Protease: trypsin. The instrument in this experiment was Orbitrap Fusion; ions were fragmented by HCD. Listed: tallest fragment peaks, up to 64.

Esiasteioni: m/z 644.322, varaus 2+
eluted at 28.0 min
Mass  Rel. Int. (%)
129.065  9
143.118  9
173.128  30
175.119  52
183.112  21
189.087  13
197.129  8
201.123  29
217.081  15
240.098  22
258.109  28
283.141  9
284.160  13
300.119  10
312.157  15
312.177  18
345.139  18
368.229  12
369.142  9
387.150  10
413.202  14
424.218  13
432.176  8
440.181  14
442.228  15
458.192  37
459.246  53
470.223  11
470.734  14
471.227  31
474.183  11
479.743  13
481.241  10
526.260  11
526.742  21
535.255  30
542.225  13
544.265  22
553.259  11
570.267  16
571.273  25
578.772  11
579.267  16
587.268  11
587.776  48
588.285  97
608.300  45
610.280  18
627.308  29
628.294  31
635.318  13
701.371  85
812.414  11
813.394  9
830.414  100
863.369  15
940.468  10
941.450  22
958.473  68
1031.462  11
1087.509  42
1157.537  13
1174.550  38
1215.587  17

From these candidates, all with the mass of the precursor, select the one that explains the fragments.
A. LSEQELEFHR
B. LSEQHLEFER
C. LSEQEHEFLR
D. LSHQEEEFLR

Candidate A: LSEQELEFHR. Looking at matched b and y ions, we get 14 for A, 9 for B, 11 for C and 6 for D.

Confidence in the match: 0.99
Explained peaks:
173.128  a2
175.119  y1
183.112  b2-H2O
189.087  SE-CO internal
201.123  b2
217.081  SE internal
240.098  EQ-H2O internal
258.109  EQ internal
312.157  b3-H2O
312.177  y2
345.139  SEQ internal
369.142  EQE-H2O internal
387.150  EQE internal
459.246  y3
470.734  y7-H2O++
471.227  y7-NH3++
474.183  SEQE internal
479.743  y7++
535.255  y8-H2O++
544.265  y8++
578.772  y9-H2O++
579.267  y9-NH3++
587.268  b5
587.776  y9++
588.285  y4
635.318  precursor-H2O++
701.371  y5
813.394  y6-NH3
830.414  y6
940.468  y7-H2O
941.450  y7-NH3
958.473  y7
1087.509  y8
1174.550  y9